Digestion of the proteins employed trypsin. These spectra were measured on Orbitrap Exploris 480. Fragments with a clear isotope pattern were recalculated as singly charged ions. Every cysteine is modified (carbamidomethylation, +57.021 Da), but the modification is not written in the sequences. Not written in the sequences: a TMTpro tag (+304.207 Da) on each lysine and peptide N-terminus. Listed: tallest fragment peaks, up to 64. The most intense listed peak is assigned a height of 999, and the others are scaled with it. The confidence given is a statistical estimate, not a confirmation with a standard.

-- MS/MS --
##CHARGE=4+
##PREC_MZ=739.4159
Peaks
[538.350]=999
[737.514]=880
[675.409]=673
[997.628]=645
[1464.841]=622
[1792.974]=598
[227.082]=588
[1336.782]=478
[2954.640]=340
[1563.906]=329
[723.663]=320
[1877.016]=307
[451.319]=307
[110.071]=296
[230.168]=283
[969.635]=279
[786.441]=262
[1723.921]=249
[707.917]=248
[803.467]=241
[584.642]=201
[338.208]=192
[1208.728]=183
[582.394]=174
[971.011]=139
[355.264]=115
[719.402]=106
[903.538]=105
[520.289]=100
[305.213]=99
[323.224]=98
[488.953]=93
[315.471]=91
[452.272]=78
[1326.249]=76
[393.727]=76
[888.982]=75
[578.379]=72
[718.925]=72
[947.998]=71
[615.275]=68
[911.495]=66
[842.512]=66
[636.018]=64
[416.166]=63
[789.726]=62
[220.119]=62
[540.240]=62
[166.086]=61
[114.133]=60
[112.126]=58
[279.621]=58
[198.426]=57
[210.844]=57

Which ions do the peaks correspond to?
y1 +K: 451.319
y2 +S: 538.350
y3 +H: 675.409
y3 2+: 338.208
y4 +Q: 803.467
b1 +K: 737.514
b3 +PY: 997.628
b5 +PN: 1208.728
b6 +Q: 1336.782
b7 +Q: 1464.841
b8 +V: 1563.906
b10 +ND: 1792.974
y4-NH3: 786.441
y4-NH3 2+: 393.727
a3: 969.635
precursor: 2954.640
imm H: 110.071
cleaved tag: 305.213

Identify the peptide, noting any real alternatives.
KPYPNQQVNDM(ox)IVQHSK, probability 0.99

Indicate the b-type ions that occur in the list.
b1, b3, b5, b6, b7, b8 and b10.